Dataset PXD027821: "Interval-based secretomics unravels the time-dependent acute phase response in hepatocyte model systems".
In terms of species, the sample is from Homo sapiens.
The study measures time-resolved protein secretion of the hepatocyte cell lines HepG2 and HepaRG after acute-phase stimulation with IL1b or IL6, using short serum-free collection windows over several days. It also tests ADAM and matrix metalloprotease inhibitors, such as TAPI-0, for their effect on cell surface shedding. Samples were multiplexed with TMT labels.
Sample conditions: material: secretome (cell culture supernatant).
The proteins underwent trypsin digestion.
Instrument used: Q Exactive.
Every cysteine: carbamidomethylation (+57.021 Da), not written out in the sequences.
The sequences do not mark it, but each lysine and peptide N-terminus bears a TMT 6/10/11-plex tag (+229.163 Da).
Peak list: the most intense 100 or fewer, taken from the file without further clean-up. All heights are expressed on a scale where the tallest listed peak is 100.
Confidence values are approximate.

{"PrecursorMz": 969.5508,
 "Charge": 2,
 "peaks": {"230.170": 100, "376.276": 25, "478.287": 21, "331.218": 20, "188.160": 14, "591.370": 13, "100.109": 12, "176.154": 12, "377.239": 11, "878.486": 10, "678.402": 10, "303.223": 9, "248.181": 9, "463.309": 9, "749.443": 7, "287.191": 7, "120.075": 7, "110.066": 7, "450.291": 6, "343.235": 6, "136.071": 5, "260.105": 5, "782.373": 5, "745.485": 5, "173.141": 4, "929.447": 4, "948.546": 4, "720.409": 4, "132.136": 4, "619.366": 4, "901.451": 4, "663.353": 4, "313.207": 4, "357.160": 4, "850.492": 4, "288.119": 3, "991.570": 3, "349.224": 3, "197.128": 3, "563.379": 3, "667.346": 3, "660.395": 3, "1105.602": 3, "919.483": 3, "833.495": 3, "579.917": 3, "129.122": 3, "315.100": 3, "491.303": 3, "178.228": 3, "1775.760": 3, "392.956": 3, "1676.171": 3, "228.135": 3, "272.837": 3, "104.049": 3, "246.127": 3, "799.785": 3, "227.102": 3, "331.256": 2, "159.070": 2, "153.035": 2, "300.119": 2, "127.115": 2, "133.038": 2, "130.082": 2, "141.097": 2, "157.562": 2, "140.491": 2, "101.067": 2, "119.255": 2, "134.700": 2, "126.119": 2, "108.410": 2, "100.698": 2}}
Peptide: TFLSAELNLEQSK
Certainty: 0.99
Modifications: only the fixed ones
Calculated mass: 1937.0875 Da
Precursor mass error: -0.3 ppm
Bonds covered: 11 of 12
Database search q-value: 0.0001
Order taken from the database: E10-Q11
Peak identities:
- 126.119: tag reporter
- 230.170: whole tag
- 288.119: int. SAE
- 303.223: a1
- 331.218: b1
- 376.276: y1
- 450.291: a2
- 463.309: y2
- 478.287: b2
- 563.379: a3
- 591.370: b3
- 660.395: b4-18
- 678.402: b4
- 720.409: y4
- 749.443: b5
- 833.495: y5
- 850.492: a6
- 878.486: b6
- 991.570: b7
- 1105.602: b8